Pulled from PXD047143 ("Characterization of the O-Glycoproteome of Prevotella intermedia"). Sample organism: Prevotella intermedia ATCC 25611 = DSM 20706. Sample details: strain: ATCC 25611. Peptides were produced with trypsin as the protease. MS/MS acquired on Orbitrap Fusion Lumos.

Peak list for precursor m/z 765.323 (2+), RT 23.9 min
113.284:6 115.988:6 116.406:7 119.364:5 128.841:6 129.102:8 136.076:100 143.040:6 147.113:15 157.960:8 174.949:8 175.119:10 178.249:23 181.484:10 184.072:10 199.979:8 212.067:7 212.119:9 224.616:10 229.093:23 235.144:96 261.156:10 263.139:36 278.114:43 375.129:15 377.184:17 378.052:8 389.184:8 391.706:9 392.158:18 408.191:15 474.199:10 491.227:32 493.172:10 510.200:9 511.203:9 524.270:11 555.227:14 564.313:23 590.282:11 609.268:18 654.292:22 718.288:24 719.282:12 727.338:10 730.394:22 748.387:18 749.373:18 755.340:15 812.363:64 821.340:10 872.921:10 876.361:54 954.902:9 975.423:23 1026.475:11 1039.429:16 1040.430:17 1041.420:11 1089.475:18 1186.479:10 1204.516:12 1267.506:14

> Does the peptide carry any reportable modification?
Yes. Modification entry: oxidation on M9 and oxidation on M10.

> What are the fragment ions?
147.113,y_1
261.156,y_2
408.191,y_3
555.227,y_4
718.288,y_5
876.361,y_7
1039.429,y_8
1267.506,y_10
263.139,b_2
377.184,b_3
491.227,b_4
654.292,b_5
812.363,b_7
975.423,b_8
129.102,y_1-H2O
755.340,y_6-CH4SO
1089.475,y_9-CH4SO
474.199,b_4-NH3
235.144,a_2
229.093,int NN
278.114,int YN
392.158,int YNN
136.076,imm Y
1040.430,y_8 isotope

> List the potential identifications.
{"VYNNYGTYM(ox)M(ox)NK": "99%"}

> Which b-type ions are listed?
b2, b3, b4, b5, b7 and b8.